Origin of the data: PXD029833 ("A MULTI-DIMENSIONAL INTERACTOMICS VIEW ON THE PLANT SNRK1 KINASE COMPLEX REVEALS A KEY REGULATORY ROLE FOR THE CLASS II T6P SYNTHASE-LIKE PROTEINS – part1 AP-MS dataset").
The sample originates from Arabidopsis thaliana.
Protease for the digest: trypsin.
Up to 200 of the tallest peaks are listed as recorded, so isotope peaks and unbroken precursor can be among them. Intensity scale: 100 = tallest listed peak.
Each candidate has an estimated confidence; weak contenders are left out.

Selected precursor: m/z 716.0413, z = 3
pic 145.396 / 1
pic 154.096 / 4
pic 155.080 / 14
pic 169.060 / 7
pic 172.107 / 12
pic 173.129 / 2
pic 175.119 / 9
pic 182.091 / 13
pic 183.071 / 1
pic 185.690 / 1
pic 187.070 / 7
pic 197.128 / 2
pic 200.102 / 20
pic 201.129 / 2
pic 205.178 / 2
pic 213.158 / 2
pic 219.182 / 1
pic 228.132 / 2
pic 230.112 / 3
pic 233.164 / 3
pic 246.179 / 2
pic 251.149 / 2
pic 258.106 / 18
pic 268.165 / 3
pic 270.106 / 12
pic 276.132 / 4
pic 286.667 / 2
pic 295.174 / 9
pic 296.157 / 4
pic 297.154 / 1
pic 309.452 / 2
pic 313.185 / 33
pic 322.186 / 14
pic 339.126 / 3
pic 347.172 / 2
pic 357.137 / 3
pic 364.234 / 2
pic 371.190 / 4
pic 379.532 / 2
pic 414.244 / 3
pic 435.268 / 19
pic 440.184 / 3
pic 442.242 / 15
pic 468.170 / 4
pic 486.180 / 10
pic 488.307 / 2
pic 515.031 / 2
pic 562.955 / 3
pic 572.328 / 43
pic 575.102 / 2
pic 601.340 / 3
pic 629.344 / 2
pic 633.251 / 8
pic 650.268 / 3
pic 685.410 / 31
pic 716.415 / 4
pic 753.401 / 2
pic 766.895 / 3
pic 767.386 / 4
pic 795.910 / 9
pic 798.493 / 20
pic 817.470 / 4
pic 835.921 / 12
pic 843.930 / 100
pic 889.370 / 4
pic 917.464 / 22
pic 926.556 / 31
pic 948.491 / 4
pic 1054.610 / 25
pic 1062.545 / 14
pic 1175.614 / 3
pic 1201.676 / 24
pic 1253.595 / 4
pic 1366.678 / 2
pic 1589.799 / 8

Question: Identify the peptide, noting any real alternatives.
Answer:
1. QALFPGDSEFQQLLHIFR: 0.99

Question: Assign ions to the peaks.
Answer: 155.080 internal-PG, 172.107 a2, 175.119 y1, 182.091 b2-H2O, 200.102 b2, 251.149 internal-LH, 270.106 internal-PGD, 276.132 internal-FQ, 286.667 y4(2+), 295.174 b3-H2O, 296.157 b3-NH3, 313.185 b3, 322.186 y2, 357.137 internal-PGDS, 364.234 internal-LLH, 435.268 y3, 442.242 b4-H2O, 486.180 internal-PGDSE, 572.328 y4, 601.340 y9(2+), 633.251 internal-PGDSEF, 685.410 y5, 766.895 y12(2+), 798.493 y6, 843.930 y14(2+), 917.464 y15(2+), 926.556 y7, 1054.610 y8, 1201.676 y9, 1589.799 y13

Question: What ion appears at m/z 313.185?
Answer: It is b3 at m/z 313.185: the first 3 residues (QAL), charge 1+.

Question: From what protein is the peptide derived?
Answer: Cyclin-dependent kinase B1-1 (CDKB1-1, P25859), residues 216 to 233 (shared; other genes: 6).

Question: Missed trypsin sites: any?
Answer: None.